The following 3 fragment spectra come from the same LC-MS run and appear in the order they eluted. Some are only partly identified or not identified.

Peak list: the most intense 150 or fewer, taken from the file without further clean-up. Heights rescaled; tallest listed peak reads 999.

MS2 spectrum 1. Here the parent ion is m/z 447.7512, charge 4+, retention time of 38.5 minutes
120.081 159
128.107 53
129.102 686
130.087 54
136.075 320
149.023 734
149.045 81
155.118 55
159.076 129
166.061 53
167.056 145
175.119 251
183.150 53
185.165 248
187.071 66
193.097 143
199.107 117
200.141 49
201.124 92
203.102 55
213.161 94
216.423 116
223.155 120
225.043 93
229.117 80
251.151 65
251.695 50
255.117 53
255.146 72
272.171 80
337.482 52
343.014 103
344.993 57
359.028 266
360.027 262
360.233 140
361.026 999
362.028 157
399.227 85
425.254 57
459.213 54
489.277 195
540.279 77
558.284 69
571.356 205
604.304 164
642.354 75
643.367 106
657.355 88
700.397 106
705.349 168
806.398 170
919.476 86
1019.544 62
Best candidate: VLDAGSKVVITTDEGKR (99%)
Cleavages seen: 9 of 16 | Residues the ladder does not order: V1-L2, D3-A4, G5-V9, G15-K16
Interpreted peaks: 175.12 (y1) | 185.17 (a2) | 489.28 (y4) | 806.40 (y7) | 705.35 (y6) | 604.30 (y5) | 360.23 (y3) | 213.16 (b2) | 919.48 (y8) | 399.23 (b4)

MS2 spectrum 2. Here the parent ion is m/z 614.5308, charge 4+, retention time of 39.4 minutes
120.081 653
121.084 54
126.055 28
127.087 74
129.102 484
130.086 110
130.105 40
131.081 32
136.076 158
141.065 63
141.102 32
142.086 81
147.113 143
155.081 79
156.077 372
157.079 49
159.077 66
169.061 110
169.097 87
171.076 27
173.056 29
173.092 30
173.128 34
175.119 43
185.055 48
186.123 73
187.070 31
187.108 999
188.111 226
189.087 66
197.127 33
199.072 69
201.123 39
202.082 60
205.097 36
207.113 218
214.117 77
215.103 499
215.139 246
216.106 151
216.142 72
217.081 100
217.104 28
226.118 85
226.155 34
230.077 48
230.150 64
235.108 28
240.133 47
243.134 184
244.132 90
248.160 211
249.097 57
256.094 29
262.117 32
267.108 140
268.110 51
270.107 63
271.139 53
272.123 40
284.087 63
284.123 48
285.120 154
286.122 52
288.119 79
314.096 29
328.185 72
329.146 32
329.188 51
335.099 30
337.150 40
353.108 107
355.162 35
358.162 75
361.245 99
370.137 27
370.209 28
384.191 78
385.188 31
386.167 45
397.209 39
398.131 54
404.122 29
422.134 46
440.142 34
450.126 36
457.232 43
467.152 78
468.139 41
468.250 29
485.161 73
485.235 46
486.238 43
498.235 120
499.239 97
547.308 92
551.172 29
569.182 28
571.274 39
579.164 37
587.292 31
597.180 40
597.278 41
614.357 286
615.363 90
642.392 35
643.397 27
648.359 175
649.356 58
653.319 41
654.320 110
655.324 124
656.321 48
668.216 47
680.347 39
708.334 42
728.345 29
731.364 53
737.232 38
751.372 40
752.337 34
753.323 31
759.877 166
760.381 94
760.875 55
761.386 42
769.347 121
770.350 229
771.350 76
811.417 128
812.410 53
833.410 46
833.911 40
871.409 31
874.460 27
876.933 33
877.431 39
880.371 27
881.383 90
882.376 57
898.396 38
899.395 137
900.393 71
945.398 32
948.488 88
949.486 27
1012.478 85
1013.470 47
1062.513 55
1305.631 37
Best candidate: EGDNSEASFGGVDKNHYTGELTK (99%)
Cleavages seen: 14 of 22 | Residues the ladder does not order: E1-G2, D3-A7, G11-V12, D13-K14, G19-E20
Interpreted peaks: 120.08 (Imm-F) | 129.10 (y1-H2O) | 770.35 (b22(3+)) | 248.16 (y2) | 648.36 (y6) | 759.88 (y14(2+)) | 136.08 (Imm-Y) | 147.11 (y1) | 811.42 (y7) | 169.06 (b2-H2O) | 130.09 (y1-NH3) | 361.25 (y3) | 760.38 (y14(2+) M+1) | 547.31 (y5) | 948.49 (y8) | 288.12 (int. SEA) | 214.12 (int. GGV) | 485.16 (b5-H2O) | 159.08 (a2) | 230.15 (y2-H2O) | 284.09 (b3-H2O) | 270.11 (int. SEA-H2O) | 1062.51 (y9) | 121.08 (Imm-F M+1) | 398.13 (b4-H2O) | 731.36 (y13(2+)) | 833.41 (y15(2+)) | 653.32 (y11(2+)) | 130.11 (y1-H2O M+1) | 751.37 (y14-NH3(2+)) | 272.12 (int. GVD) | 833.91 (y15(2+) M+1) | 397.21 (y7-H2O(2+)) | 877.43 (y16(2+) M+1) | 1305.63 (y11) | 876.93 (y16(2+)) | 329.15 (int. GGVD) | 262.12 (int. FGG) | 587.29 (y10-NH3(2+)) | 187.07 (b2) | 949.49 (y8 M+1)

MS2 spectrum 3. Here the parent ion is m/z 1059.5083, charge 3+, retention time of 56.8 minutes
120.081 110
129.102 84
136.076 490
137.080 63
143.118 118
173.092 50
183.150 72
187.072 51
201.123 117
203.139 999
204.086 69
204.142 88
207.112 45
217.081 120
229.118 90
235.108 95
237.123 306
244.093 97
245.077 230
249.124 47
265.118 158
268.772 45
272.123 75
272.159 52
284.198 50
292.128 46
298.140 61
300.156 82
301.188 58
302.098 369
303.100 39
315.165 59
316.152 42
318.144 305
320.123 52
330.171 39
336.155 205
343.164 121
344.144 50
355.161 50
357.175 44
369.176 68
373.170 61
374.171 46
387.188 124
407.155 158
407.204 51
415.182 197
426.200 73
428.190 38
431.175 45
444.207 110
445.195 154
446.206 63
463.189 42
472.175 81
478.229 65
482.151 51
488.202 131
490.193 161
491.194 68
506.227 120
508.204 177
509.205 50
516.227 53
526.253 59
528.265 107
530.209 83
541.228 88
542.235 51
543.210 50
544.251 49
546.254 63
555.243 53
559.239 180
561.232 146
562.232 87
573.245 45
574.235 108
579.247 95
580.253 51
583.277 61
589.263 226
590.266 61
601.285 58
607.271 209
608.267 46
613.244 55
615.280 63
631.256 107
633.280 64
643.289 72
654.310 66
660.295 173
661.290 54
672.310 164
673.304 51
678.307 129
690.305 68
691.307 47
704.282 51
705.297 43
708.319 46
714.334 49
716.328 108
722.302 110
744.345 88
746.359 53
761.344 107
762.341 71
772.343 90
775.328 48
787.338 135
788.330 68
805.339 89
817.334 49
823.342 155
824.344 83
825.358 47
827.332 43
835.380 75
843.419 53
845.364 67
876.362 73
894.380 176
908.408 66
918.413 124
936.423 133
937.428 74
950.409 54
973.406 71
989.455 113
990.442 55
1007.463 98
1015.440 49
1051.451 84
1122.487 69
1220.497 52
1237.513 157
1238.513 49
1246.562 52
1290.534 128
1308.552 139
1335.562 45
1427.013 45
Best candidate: DLNYTTIDARGDMLLVVERDGDQM[Oxidation]YTR (60%); or DLNYTTIDARGDM[Oxidation]LLVVERDGDQMYTR (25%)
Interpreted peaks, taking the likeliest candidate: 136.08 (Imm-Y) | 589.26 (b5-H2O) | 607.27 (b5) | 415.18 (y6(2+)) | 936.42 (b8) | 918.41 (b8-H2O) | 343.16 (b3) | 506.23 (b4) | 201.12 (a2) | 989.46 (b9-H2O) | 1007.46 (b9) | 579.25 (y9(2+)) | 229.12 (b2) | 937.43 (b8 M+1) | 690.31 (b6-H2O) | 478.23 (a4) | 137.08 (Imm-Y M+1) | 590.27 (b5-H2O M+1) | 315.17 (a3) | 990.44 (b9-NH3) | 714.33 (y5) | 691.31 (b6-H2O M+1) | 708.32 (b6)

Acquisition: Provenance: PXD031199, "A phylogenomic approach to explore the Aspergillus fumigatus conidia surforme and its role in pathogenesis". Trypsin shaving of the conidial surface of four Aspergillus species (A. fumigatus, A. fischeri, A. oerlinghausenensis, A. lentulus) in resting and swollen (4 h germinated) conidia. The aim is to find surface proteins unique to A. fumigatus. Three biological replicates per species. Sample details: material: conidial surface peptides (trypsin shaving); medium: potato dextrose agar. The proteins were cleaved with trypsin. Acquired on Q Exactive HF.